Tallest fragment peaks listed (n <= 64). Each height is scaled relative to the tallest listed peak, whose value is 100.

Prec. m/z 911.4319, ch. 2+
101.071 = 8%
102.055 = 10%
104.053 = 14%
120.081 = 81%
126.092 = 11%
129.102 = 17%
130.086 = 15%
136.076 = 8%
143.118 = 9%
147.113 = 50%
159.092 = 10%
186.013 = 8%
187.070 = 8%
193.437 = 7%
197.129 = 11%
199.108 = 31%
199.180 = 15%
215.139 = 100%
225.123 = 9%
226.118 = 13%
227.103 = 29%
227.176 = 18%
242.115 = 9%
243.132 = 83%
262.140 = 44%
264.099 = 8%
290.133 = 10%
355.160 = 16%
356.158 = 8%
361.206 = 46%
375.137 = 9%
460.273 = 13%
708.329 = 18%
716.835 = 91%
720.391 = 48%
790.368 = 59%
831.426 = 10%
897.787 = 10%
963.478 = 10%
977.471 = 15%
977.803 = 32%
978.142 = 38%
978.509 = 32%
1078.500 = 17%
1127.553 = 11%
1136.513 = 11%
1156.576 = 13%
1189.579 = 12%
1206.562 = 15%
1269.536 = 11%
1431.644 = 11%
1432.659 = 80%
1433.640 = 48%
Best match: EIFPEQDDQPYVVDK
Probability: 0.99
Molecular formula: C82H120N18O29
Bond coverage: 10 of 14
Organism: Homo sapiens
Measured neutral mass: 1820.849 Da
Ions assigned:
101.071 = 8% imm Q
102.055 = 10% a1+
104.053 = 14% none
120.081 = 81% imm F
126.092 = 11% none
129.102 = 17% y1-H2O+
130.086 = 15% y1-NH3+
136.076 = 8% imm Y
143.118 = 9% none
147.113 = 50% y1+
159.092 = 10% none
186.013 = 8% none
187.070 = 8% none
193.437 = 7% none
197.129 = 11% none
199.108 = 31% PE-CO internal
199.180 = 15% none
215.139 = 100% a2+
225.123 = 9% b2-H2O+
226.118 = 13% QP internal
227.103 = 29% PE internal
227.176 = 18% none
242.115 = 9% none
243.132 = 83% b2+
262.140 = 44% y2+
264.099 = 8% none
290.133 = 10% none
355.160 = 16% PEQ internal
356.158 = 8% none
361.206 = 46% y3+
375.137 = 9% none
460.273 = 13% y4+
708.329 = 18% y12-NH3++
716.835 = 91% y12++
720.391 = 48% y6+
790.368 = 59% y13++
831.426 = 10% y7-NH3+
897.787 = 10% none
963.478 = 10% y8+
977.471 = 15% none
977.803 = 32% none
978.142 = 38% none
978.509 = 32% none
1078.500 = 17% y9+
1127.553 = 11% none
1136.513 = 11% none
1156.576 = 13% none
1189.579 = 12% none
1206.562 = 15% y10+
1269.536 = 11% none
1431.644 = 11% none
1432.659 = 80% y12+
1433.640 = 48% none

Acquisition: Organism of origin: Homo sapiens. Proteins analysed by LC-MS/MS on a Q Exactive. Conditions of this sample: method: Q Exactive, LC-MS/MS. Proteins were digested with trypsin. Note that fragmentation was by HCD.